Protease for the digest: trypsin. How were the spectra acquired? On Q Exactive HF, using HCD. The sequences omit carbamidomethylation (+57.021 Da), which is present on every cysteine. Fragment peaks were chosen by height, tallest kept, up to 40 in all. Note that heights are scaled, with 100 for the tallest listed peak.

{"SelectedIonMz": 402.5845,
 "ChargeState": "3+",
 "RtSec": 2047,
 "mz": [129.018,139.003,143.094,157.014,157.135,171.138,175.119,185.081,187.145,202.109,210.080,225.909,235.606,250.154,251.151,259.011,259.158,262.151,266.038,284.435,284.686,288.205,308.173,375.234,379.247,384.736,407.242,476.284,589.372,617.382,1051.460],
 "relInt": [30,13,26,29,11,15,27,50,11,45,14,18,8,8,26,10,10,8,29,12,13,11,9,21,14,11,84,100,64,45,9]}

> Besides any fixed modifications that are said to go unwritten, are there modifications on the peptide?
Nope.

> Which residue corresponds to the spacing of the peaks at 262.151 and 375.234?
The match is leucine or isoleucine (L/I): gap 113.083, residue mass 113.084.

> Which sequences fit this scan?
  HLGVPLITISR: almost certain

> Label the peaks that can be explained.
y1 175.119
b2 251.151
y2 262.151
b3 308.173
y3 375.234
a4 379.247
b4 407.242
y4 476.284
y5 589.372
b6 617.382

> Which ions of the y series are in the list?
y1, y2, y3, y4 and y5.